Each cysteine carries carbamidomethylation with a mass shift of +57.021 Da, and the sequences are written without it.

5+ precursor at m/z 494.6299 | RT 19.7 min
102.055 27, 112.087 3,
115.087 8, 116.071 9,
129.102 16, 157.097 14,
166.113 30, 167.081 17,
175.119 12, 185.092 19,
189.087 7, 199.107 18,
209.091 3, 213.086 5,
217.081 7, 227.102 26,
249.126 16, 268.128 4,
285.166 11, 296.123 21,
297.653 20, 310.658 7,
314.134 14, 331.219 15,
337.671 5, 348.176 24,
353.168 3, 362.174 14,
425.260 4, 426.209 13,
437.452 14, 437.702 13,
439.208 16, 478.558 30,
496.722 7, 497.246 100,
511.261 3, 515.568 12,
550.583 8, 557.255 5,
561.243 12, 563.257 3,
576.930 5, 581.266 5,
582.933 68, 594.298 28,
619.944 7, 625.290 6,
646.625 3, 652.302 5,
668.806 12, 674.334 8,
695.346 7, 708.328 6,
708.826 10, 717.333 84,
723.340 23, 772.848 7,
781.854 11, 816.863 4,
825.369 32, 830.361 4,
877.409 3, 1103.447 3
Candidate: AGRPDPEPSEPSKEDQESSDRR
Assignment confidence: high
Chemical formula: C98H157N33O42; Theoretical neutral mass: 2468.1164 Da; Backbone bonds with an ion: 15 of 21; Organism: Homo sapiens; Residues whose order the peaks leave open: A1-R3, P4-D5, Q16-E17, S18-D20
Interpreted peaks: 102.055 [immonium E], 112.087 [immonium R-NH3], 157.097 [PS-CO internal], 166.113 [y(2) 2+], 167.081 [PS-H2O internal], 175.119 [y(1)], 185.092 [PS internal], 189.087 [SE-CO internal], 199.107 [PE-CO internal], 209.091 [PE-H2O internal], 213.086 [PD internal], 217.081 [SE internal], 227.102 [PE internal], 249.126 [b(5) 2+], 285.166 [b(3)], 296.123 [EPS-H2O internal], 297.653 [b(6) 2+], 310.658 [y(5) 2+], 314.134 [EPS internal], 331.219 [y(2)], 353.168 [b(7)-H2O 2+], 362.174 [b(7) 2+], 426.209 [GRPD internal], 439.208 [y(7) 2+], 478.558 [y(12) 3+], 496.722 [y(8) 2+], 497.246 [b(5)], 550.583 [y(14) 3+], 557.255 [PSKED internal], 561.243 [y(9) 2+], 582.933 [y(15) 3+], 594.298 [b(6)], 625.290 [y(10) 2+], 668.806 [y(11) 2+], 695.346 [a(7)], 708.328 [y(12)-H2O 2+], 708.826 [y(12)-NH3 2+], 717.333 [y(12) 2+], 723.340 [b(7)], 772.848 [y(13)-H2O 2+], 781.854 [y(13) 2+], 816.863 [y(14)-NH3 2+], 825.369 [y(14) 2+], 877.409 [y(7)]

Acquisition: Sample origin: Homo sapiens. Conditions of this sample: method: strong cation exchange fractionation; extract: strong cation exchange peptide fraction; fraction: SCX fraction 5. The protease used was trypsin. Peptides were fragmented with HCD.